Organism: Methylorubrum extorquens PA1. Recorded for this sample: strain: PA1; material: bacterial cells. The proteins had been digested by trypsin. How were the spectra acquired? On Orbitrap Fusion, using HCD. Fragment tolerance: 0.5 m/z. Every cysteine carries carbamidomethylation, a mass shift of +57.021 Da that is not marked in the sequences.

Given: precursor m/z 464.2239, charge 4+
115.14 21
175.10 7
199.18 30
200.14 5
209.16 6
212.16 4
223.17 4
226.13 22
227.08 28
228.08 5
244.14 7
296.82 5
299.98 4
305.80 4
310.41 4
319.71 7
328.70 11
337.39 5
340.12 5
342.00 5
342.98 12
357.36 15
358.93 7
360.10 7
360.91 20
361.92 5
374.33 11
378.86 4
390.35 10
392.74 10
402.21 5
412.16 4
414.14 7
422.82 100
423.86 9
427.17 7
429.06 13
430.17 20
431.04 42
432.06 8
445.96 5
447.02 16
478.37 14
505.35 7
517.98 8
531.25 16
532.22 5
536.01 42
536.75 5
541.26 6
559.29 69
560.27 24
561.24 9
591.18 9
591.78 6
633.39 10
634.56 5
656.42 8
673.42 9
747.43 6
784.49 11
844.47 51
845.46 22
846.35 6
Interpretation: SRGEEPQPEPNQDSKR (almost certain)
Modified residues: none
Monoisotopic mass: 1852.8664 Da
Precursor mass error: +0.1 ppm
Explained intensity: 60%
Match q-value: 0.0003
From protein: Cell division protein FtsZ (ftsZ, A0AAX3WBU7)
Protein positions: 481-496
Organism: Methylorubrum extorquens
Observed mass: 1852.866 Da
Peak identities: y7^2+ at 422.82 | b5 at 559.29 | y7 at 844.47 | y9^2+ at 536.01 | b2-NH3 at 227.08 | b5 iso1 at 560.27 | y7 iso1 at 845.46 | b2-H2O at 226.13 | b4 at 430.17 | a5 at 531.25 | y8-H2O^2+ at 478.37 | y6^2+ at 374.33 | b7 at 784.49 | b6^2+ at 328.70 | b7^2+ at 392.74 | y3 at 390.35 | y5 at 633.39 | b6 at 656.42 | y1 at 175.10 | y4 at 505.35 | b2 at 244.14 | b5-H2O at 541.26 | y6 at 747.43 | a4 at 402.21 | y5 iso1 at 634.56